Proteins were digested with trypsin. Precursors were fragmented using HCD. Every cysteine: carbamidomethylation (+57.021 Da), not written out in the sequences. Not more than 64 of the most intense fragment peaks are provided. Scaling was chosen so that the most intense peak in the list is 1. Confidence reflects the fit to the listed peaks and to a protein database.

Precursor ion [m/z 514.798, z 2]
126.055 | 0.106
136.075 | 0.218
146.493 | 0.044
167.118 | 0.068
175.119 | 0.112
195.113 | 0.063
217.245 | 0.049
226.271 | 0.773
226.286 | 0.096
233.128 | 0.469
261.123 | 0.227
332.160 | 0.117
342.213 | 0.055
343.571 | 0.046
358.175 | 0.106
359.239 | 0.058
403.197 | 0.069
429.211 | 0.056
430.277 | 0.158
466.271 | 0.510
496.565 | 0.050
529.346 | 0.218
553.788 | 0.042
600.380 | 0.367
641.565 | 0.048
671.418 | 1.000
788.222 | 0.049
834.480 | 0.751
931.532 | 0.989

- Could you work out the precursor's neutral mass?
  1027.581 Da, from (m/z − 1.00728) × 2.

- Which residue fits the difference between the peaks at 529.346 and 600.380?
  The spacing of 71.034 matches alanine (A), whose residue mass is 71.037.

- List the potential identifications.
  PPYAAVALAR (prob. 99%)

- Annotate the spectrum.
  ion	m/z
Imm-Y	136.075
a2	167.118
y1	175.119
b2	195.113
PY-28 internal	233.128
PY internal	261.123
PYA internal	332.160
y3-17	342.213
b3	358.175
y3	359.239
PYAA internal	403.197
b4	429.211
y4	430.277
y9^2	466.271
y5	529.346
y6	600.380
y7	671.418
y8	834.480
y9	931.532

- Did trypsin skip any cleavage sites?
  Zero missed sites.

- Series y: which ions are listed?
  y1, y3, y4, y5, y6, y7, y8 and y9.

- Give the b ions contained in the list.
  b2, b3 and b4.